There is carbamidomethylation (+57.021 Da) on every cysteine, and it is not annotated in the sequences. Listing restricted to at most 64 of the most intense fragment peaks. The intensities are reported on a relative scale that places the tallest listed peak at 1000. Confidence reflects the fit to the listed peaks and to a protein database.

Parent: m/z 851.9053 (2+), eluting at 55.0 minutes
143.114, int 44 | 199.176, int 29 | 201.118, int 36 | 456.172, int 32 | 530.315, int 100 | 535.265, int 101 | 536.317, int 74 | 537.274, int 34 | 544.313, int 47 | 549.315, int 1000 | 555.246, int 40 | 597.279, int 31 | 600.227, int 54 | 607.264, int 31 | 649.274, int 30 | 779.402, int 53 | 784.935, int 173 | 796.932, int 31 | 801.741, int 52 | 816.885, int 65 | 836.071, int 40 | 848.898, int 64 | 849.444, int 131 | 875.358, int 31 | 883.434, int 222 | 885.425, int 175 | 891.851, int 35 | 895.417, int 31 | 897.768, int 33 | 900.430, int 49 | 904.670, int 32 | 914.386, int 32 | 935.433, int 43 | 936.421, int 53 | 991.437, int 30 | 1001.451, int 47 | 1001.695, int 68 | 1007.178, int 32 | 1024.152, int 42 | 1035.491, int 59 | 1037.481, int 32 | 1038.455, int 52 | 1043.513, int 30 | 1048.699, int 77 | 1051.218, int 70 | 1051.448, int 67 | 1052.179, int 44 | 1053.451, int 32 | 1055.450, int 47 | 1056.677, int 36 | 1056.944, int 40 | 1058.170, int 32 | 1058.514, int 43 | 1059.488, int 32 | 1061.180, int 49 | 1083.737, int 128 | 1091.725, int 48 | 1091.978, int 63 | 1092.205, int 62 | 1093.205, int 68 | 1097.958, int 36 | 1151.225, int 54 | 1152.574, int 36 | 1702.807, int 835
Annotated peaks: {"y9": 936.421, "y10 +V": 1035.491, "b3 +EYY": 456.172, "b4 +V": 555.246, "p": 1702.807}
Peptide call: EYYVIVDGSDGQVMK
Chance of being right: 90%
Modified residues: none
Calculated monoisotopic mass: 1701.7920 Da
Error: +2.4 ppm
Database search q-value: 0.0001
Protein: Zinc finger protein (CPM_1148, A0A1N5UXQ0)
Location: 322-336
Organism: Cuniculiplasma divulgatum
Order taken from the database: E1-Y3, D7-K15

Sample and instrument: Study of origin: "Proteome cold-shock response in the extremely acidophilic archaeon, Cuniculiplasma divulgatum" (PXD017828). The biological material was derived from Cuniculiplasma divulgatum. Conditions of this sample: strain: S5 (JCM 30642T); material: cells; medium: modified DSMZ medium 88. Cleavage enzyme: trypsin.